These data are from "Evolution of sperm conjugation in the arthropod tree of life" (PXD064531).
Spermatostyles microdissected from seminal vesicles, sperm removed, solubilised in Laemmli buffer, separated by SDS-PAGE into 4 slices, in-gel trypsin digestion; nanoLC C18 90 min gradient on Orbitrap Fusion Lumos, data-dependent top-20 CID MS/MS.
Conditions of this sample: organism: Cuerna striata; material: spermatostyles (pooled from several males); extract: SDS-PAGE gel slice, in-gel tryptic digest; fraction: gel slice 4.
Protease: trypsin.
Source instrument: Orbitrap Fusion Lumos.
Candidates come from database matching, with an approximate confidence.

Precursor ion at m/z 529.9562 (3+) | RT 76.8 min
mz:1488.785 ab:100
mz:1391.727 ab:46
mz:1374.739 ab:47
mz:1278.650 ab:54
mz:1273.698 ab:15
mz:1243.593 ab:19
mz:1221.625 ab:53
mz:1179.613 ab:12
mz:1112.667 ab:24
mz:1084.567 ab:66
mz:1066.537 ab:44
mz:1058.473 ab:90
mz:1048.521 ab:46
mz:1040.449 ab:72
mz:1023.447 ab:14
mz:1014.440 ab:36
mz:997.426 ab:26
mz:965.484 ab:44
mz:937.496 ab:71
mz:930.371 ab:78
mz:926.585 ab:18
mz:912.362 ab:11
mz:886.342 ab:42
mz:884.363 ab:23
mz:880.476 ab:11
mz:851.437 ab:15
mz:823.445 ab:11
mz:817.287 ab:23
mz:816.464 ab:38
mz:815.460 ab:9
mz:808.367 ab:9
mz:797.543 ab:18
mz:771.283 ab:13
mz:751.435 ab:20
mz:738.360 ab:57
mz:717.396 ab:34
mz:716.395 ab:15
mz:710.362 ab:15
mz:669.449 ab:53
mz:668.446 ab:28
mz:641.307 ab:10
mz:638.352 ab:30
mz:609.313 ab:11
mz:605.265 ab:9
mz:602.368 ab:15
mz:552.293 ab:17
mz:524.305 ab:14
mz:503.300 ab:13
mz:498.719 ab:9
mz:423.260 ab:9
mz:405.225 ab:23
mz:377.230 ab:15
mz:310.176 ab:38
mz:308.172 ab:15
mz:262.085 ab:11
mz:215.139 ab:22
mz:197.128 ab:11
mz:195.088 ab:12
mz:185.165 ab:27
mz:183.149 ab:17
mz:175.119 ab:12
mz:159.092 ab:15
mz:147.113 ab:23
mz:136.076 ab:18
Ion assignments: 147.11 y1; 310.18 y2; 423.26 y3; 524.31 y4; 638.35 y5; 751.44 y6; 880.48 y7; 937.50 y8; 1084.57 y9; 1221.63 y10; 1278.65 y11; 1391.73 y12; 1488.79 y13; 197.13 b2; 308.17 int LGH; 405.23 int PLGH; 552.29 int PLGHF; 609.31 int PLGHFG; 136.08 Imm-Y
Shortlist:
1) VPLGHFGEINTLYK (0.99)
Monoisotopic mass: 1586.8457 Da
Cleavages seen: 13 of 13
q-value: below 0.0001
Protein: Amine oxidase domain-containing protein (g.27989, A0A1B6H337)
Protein positions: 279-292
Precursor neutral mass: 1586.847 Da
Residues the ladder does not order: none